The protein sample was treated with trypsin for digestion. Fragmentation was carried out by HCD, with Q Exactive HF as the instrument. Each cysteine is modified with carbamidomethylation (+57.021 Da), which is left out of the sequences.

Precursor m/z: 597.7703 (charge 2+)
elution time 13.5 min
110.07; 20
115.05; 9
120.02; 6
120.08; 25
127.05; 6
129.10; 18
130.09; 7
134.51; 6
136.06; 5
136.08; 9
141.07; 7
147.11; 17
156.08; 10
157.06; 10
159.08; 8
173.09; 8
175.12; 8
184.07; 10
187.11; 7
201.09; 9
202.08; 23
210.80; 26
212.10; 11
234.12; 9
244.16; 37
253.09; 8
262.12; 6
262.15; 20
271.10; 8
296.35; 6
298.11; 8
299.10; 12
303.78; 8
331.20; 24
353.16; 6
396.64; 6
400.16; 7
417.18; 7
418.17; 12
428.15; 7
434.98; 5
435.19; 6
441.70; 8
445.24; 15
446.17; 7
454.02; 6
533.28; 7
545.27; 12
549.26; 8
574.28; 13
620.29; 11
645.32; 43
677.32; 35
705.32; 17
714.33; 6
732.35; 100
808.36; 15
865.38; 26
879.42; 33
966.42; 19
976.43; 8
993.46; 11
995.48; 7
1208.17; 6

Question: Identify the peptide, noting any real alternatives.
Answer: GGSNFSAENSPK
Match confidence: confident, 99%

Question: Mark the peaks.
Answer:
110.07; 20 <?>
115.05; 9 <b2+>
120.02; 6 <?>
120.08; 25 <imm. F>
127.05; 6 <?>
129.10; 18 <y1-H2O+>
130.09; 7 <y1-NH3+>
134.51; 6 <?>
136.06; 5 <?>
136.08; 9 <?>
141.07; 7 <int. SA-H2O>
147.11; 17 <y1+>
156.08; 10 <?>
157.06; 10 <?>
159.08; 8 <int. SA>
173.09; 8 <int. AE-CO>
175.12; 8 <?>
184.07; 10 <b3-H2O+>
187.11; 7 <?>
201.09; 9 <int. AE>
202.08; 23 <b3+>
210.80; 26 <?>
212.10; 11 <?>
234.12; 9 <int. NF-CO>
244.16; 37 <y2+>
253.09; 8 <?>
262.12; 6 <int. NF>
262.15; 20 <?>
271.10; 8 <?>
296.35; 6 <?>
298.11; 8 <b4-H2O+>
299.10; 12 <b4-NH3+>
303.78; 8 <?>
331.20; 24 <y3+>
353.16; 6 <?>
396.64; 6 <?>
400.16; 7 <?>
417.18; 7 <?>
418.17; 12 <?>
428.15; 7 <?>
434.98; 5 <?>
435.19; 6 <?>
441.70; 8 <?>
445.24; 15 <y4+>
446.17; 7 <b5-NH3+>
454.02; 6 <?>
533.28; 7 <?>
545.27; 12 <?>
549.26; 8 <?>
574.28; 13 <y5+>
620.29; 11 <?>
645.32; 43 <y6+>
677.32; 35 <?>
705.32; 17 <?>
714.33; 6 <?>
732.35; 100 <y7+>
808.36; 15 <?>
865.38; 26 <?>
879.42; 33 <y8+>
966.42; 19 <?>
976.43; 8 <y9-NH3+>
993.46; 11 <y9+>
995.48; 7 <?>
1208.17; 6 <?>

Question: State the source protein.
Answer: PDZ domain-containing protein GIPC1-like (LOC116293059, A0A6P8HKH9, Actinia tenebrosa), residues 7 to 18.

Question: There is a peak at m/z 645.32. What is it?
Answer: That peak, m/z 645.32, is y6+: the last 6 residues (AENSPK), charge 1+.

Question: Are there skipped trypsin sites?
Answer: None.

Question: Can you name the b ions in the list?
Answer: b2 and b3.